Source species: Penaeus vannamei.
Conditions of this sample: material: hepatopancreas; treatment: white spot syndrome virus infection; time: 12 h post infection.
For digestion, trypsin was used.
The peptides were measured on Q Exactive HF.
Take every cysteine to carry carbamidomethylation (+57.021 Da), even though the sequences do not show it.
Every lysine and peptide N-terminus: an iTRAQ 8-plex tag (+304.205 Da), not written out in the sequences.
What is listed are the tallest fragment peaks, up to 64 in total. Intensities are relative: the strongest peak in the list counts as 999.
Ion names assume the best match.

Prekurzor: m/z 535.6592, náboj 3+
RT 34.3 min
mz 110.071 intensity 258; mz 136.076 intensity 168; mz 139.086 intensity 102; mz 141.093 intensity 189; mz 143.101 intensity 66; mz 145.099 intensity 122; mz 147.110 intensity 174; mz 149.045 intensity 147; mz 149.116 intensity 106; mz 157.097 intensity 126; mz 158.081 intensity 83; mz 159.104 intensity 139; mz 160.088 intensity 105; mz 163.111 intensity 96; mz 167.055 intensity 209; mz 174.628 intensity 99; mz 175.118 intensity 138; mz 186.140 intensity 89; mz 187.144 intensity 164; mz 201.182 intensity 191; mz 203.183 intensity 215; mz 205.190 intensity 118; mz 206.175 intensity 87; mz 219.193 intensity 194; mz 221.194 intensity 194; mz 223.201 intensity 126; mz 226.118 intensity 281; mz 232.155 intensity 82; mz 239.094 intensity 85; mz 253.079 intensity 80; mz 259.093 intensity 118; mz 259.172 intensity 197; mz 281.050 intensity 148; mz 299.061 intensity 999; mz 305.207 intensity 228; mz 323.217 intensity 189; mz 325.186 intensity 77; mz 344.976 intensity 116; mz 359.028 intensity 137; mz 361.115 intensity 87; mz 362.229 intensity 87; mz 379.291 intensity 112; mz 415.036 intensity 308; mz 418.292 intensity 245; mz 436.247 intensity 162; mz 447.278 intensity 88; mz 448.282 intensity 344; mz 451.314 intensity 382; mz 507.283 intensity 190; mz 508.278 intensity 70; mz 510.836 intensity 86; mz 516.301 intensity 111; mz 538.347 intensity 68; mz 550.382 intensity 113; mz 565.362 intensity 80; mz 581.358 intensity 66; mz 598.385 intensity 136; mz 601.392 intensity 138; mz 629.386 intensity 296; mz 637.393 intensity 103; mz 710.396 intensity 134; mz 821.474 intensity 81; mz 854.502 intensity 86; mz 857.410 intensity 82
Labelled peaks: {"y1": 451.314, "y2": 550.382, "b1": 418.292, "b2": 565.362, "b5": 821.474, "imm(H)": 110.071, "whole tag": 305.207}
Peptide candidates:
* LFAANPHVK | 0.90
Precursor mass error: -6.3 ppm
Bond coverage: 5 of 8
Source protein: Protein containing Polysaccharide lyase family 8, central (C7M84_023750, A0A423U2Y7)
Residues: 492-500
Taxon: Penaeus vannamei